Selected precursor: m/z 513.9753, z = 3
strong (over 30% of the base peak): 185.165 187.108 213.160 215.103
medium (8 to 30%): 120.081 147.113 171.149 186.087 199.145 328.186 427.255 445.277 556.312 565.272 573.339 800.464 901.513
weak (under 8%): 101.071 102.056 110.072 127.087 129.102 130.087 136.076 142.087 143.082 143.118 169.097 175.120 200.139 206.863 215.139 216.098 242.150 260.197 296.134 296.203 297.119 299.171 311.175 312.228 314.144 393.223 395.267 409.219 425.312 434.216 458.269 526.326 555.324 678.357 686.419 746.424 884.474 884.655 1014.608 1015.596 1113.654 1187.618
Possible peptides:
1) DVIVVLTNLQGQIK: secure
Chemical formula: C69H122N18O21; Calculated monoisotopic mass: 1538.9032 Da; Backbone bonds with an ion: 11 of 13; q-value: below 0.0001; Precursor neutral mass: 1538.904 Da; Residues the ladder does not order: D1-V2, G11-Q12
Annotation: {"147.113": "y1", "260.197": "y2", "445.277": "y4", "573.339": "y5", "686.419": "y6", "800.464": "y7", "901.513": "y8", "1014.608": "y9", "1113.654": "y10", "215.103": "b2", "328.186": "b3", "427.255": "b4", "526.326": "b5", "129.102": "y1-H2O", "130.087": "y1-NH3", "556.312": "y5-NH3", "884.474": "y8-NH3", "187.108": "a2", "171.149": "internal VV-CO", "185.165": "internal VI-CO", "186.087": "internal QG", "199.145": "internal VV", "213.160": "internal VI", "215.139": "internal LT", "216.098": "internal TN", "242.150": "internal LQ", "299.171": "internal LQG", "312.228": "internal VIV", "314.144": "internal QGQ", "425.312": "internal IVVL", "101.071": "immonium Q"}

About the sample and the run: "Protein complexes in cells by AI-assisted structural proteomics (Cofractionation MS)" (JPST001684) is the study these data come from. Origin (species): Bacillus subtilis subsp. subtilis str. 168. Recorded for this sample: strain: 168. Protease used: trypsin. Which instrument? Q Exactive.